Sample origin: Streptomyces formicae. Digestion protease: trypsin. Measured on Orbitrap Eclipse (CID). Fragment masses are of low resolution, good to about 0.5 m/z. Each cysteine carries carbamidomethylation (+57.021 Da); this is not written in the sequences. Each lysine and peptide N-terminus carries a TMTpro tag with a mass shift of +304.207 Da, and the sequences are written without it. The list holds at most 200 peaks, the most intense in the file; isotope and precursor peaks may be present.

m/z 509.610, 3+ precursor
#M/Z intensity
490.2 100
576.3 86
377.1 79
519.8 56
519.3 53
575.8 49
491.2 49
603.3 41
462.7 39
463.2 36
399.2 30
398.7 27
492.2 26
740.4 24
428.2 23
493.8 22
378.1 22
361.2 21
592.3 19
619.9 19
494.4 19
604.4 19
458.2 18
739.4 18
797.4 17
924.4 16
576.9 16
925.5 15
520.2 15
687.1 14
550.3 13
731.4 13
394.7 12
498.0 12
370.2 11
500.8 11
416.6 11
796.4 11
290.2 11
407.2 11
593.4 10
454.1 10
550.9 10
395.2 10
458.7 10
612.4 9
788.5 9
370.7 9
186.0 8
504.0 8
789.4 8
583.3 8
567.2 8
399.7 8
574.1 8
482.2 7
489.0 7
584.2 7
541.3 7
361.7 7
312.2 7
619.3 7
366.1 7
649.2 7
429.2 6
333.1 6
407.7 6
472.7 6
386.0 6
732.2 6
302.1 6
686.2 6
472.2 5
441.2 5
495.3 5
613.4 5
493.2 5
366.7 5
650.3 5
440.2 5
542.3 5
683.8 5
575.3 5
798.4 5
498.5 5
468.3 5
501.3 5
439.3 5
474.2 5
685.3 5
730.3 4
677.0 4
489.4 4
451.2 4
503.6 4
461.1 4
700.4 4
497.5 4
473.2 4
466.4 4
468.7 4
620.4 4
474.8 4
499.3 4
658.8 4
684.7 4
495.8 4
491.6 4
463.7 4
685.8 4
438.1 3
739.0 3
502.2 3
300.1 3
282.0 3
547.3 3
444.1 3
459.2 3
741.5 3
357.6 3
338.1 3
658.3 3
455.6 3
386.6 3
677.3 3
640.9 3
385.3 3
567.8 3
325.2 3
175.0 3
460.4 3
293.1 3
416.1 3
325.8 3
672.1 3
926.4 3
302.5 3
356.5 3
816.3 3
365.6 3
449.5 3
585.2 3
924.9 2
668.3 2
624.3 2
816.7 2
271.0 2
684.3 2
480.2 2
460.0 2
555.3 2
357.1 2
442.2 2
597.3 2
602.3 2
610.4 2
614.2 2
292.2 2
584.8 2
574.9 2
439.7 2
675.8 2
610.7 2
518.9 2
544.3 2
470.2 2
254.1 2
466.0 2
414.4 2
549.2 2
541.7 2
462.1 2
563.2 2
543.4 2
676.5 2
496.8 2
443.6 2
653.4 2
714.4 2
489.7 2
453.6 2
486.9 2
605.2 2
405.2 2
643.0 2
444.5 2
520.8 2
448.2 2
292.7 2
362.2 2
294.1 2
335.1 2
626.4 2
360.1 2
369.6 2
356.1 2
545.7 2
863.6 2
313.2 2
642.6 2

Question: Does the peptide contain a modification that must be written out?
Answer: No modification to report.

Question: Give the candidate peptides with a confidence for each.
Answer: GETFGQLLSDR (prob. 99%)

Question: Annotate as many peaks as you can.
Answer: 490.2 y4, 576.3 b8++, 377.1 y3, 519.8 b7++, 603.3 y5, 462.7 b6++, 399.2 b5++, 378.1 y3 13C, 592.3 b3, 604.4 y5 13C, 739.4 b4, 924.4 b6, 731.4 y6, 394.7 y7++, 796.4 b5, 290.2 y2, 788.5 y7, 583.3 y10++, 732.2 y6 13C

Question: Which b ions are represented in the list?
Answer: b3, b4, b5, b6, b7 and b8.

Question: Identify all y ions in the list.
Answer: y2, y3, y4, y5, y6, y7 and y10.

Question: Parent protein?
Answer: 2,3-dihydroxybenzoate-AMP ligase (KY5_3430, A0A291QA61), residues 37 to 47.